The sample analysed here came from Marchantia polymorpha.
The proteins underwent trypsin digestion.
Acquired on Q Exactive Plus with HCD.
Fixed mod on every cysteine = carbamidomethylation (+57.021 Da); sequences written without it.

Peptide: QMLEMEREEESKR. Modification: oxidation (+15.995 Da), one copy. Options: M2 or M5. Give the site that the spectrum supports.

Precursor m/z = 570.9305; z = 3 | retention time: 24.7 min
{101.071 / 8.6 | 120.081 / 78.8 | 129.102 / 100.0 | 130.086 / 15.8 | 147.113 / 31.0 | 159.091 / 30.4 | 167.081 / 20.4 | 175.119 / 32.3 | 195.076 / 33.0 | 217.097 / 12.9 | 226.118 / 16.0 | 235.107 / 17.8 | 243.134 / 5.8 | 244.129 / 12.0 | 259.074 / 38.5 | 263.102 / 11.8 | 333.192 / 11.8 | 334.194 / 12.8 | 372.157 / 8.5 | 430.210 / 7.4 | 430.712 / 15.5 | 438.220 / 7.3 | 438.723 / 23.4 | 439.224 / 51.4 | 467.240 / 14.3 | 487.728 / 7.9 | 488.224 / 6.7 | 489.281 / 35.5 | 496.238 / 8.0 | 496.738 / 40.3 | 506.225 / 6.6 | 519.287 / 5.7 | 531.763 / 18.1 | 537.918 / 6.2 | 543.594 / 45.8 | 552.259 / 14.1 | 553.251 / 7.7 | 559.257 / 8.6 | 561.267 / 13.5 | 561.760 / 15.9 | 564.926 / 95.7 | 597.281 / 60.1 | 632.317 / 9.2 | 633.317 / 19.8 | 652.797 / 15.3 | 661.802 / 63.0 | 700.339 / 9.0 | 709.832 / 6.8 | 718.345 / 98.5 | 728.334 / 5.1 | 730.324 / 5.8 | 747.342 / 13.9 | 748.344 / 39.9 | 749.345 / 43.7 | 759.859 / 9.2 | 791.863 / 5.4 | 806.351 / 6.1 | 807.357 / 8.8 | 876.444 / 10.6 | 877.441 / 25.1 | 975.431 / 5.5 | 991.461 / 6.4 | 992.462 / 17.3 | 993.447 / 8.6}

The modification is assigned to M2: QM(+15.99)LEMEREEESKR. The assignment to M2 agrees with y9++ at 597.281, y10++ at 661.802 and y11++ at 718.345, while the assignment to M5 does not.

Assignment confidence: almost certain
Peak annotations: 101.071 -> a1; 175.119 -> y1; 259.074 -> b2-NH3; 372.157 -> b3-NH3; 467.240 -> y7++; 519.287 -> y4; 531.763 -> y8++; 564.926 -> precursor-H2O+++; 597.281 -> y9++; 652.797 -> y10-H2O++; 661.802 -> y10++; 709.832 -> y11-NH3++; 718.345 -> y11++; 759.859 -> y12-CH4SO++; 791.863 -> y12++